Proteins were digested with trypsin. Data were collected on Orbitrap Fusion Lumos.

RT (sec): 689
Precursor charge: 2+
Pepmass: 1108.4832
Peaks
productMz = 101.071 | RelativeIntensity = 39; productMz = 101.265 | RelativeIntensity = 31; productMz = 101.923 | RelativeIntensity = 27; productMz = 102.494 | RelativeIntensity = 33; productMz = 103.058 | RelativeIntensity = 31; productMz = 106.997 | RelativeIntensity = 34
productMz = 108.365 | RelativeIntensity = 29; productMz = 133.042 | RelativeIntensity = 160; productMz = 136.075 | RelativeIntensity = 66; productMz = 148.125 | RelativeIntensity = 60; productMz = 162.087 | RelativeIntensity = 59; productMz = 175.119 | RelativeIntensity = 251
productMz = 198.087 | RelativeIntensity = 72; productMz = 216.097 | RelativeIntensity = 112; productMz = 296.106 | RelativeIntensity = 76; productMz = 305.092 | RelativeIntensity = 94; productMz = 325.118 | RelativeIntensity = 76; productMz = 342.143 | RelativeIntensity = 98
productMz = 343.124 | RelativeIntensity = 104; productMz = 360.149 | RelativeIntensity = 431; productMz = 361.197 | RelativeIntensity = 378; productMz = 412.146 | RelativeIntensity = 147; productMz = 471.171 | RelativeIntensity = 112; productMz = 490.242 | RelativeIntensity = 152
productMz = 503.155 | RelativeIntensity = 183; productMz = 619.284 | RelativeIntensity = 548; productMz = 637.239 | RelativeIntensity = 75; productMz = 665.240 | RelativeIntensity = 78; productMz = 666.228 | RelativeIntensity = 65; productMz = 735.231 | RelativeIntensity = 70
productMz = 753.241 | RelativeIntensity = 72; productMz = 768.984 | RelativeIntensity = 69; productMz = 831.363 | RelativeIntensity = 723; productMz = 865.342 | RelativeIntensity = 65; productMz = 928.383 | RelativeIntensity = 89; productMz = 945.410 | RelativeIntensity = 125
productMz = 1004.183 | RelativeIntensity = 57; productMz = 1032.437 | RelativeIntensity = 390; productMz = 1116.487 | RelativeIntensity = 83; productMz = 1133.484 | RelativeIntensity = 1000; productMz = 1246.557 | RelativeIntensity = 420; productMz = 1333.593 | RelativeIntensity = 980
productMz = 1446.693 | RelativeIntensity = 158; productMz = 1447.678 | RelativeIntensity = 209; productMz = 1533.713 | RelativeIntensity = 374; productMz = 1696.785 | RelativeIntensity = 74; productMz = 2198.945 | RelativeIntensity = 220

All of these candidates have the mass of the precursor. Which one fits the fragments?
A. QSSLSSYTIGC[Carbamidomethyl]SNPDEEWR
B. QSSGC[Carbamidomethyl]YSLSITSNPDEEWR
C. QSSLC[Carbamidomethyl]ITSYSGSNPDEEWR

The answer is B. Ion matches (b and y): 8 for A, 15 for B and 8 for C.

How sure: 99%
Peak assignments:
101.071,a1
133.042,C(cam) immonium
136.075,Y immonium
175.119,y1
198.087,b2-H2O
216.097,b2
305.092,int. SGC[Carbamidomethyl]
342.143,b4-H2O
343.124,b4-NH3
360.149,b4
361.197,y2
471.171,int. PDEE
490.242,y3
503.155,b5-NH3
619.284,y4
665.240,b6-H2O
666.228,b6-NH3
753.241,b7-NH3
831.363,y6
865.342,b8-H2O
928.383,y7-NH3
945.410,y7
1032.437,y8
1133.484,y9
1246.557,y10
1333.593,y11
1446.693,y12
1533.713,y13
1696.785,y14